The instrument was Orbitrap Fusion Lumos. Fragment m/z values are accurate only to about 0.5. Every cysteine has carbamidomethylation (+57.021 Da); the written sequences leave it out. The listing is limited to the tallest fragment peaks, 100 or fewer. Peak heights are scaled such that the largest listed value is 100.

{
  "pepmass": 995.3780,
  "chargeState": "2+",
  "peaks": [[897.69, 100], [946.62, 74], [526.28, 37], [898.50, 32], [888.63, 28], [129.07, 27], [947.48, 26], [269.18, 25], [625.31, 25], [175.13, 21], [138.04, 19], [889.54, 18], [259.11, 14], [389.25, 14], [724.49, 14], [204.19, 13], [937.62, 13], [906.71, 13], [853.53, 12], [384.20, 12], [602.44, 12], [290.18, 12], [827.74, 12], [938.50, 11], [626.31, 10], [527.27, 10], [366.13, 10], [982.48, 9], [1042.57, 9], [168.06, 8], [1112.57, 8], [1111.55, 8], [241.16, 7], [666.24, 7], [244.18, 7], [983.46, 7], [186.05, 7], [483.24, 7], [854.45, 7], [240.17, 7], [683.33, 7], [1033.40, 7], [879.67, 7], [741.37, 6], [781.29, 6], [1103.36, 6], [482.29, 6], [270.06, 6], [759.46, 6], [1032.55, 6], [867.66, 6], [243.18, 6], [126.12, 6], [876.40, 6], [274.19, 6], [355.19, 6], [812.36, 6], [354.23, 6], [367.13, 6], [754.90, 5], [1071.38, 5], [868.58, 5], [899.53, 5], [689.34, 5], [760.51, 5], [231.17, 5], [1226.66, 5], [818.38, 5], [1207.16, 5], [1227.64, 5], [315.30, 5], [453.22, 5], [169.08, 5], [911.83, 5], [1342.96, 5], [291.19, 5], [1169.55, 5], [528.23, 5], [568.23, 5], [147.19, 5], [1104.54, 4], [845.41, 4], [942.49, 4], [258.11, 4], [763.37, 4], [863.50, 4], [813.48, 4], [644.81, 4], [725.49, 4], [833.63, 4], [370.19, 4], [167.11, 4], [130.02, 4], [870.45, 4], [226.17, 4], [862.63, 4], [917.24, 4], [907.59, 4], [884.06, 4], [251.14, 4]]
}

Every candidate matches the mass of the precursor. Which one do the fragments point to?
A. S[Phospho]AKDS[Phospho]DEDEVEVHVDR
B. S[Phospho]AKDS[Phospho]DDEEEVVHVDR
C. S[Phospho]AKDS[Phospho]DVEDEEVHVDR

B, namely S[Phospho]AKDS[Phospho]DDEEEVVHVDR. The b and y ions that match come to 15 for A, 18 for B and 14 for C.

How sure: 0.99
Assignments: 175.13 (y_1) | 269.18 (b_3-H3PO4) | 290.18 (y_2) | 384.20 (b_4-H3PO4) | 389.25 (y_3) | 482.29 (b_4) | 526.28 (y_4) | 527.27 (y_4 13C) | 625.31 (y_5) | 626.31 (y_5 13C) | 666.24 (b_6-H3PO4) | 724.49 (y_6) | 725.49 (y_6 13C) | 763.37 (y_13-H3PO4++) | 781.29 (b_7-H3PO4) | 812.36 (y_13++) | 853.53 (y_7) | 854.45 (y_7 13C) | 876.40 (y_14++) | 946.62 (prec-H3PO4++) | 982.48 (y_8) | 983.46 (y_8 13C) | 1111.55 (y_9) | 1226.66 (y_10) | 1227.64 (y_10 13C)